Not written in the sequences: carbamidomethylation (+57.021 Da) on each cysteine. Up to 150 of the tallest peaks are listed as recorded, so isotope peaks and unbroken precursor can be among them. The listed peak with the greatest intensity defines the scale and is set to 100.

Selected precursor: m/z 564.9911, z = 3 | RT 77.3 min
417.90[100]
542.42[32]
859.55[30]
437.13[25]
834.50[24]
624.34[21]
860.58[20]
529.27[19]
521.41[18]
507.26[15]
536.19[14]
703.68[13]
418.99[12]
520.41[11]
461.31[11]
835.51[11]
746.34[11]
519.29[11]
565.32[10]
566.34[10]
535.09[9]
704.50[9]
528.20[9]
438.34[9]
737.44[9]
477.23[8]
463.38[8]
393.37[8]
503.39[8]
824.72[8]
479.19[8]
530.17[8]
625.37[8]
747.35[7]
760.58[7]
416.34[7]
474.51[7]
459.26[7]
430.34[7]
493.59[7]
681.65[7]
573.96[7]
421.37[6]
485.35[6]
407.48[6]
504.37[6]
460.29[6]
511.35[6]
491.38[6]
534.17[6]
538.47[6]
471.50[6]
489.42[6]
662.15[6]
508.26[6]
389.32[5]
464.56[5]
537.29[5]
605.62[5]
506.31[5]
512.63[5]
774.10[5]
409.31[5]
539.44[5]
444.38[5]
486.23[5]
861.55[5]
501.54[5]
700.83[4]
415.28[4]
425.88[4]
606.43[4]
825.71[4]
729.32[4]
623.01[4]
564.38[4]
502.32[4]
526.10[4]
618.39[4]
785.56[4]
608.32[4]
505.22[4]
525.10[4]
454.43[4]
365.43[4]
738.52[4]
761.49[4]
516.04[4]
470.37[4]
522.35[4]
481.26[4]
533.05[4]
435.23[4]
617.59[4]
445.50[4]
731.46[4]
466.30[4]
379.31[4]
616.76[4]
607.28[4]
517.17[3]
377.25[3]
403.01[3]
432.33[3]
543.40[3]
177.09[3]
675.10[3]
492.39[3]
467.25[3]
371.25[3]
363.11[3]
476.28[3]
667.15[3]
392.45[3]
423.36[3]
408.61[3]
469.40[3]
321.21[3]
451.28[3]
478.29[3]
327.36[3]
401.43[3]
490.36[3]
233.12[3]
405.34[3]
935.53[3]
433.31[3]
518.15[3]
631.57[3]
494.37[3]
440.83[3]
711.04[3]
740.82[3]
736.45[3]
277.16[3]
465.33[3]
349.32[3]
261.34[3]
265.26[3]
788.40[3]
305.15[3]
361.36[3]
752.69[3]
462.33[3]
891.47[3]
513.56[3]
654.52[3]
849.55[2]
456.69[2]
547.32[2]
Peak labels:
mz,ion
417.90,y7++
461.31,y4
462.33,y4 isotope
624.34,y5
625.37,y5 isotope
737.44,y6
738.52,y6 isotope
746.34,b6
747.35,b6 isotope
834.50,y7
835.51,y7 isotope
859.55,b7
860.58,b7 isotope
Suggested sequence: IKLDEFLPIYSQVK, probability 98%
Modified residues: none | Elemental formula: C81H129N17O22 | Precursor error: +1.0 ppm | Backbone bonds with an ion: 5 of 13 | Precursor neutral mass: 1691.951 Da

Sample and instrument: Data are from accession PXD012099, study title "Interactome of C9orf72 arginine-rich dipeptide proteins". Species: Drosophila melanogaster. Experimental condition: material: brain (adult neurons); genotype: elavGS-driven polyPR (90-100 repeats) with GSTAP tag; treatment: bait: polyPR; extract: tandem affinity purification (GSTAP). Proteins were cut into peptides with trypsin. Instrument: LTQ Orbitrap Velos, CID. The fragment scans are low resolution (about ±0.5 m/z).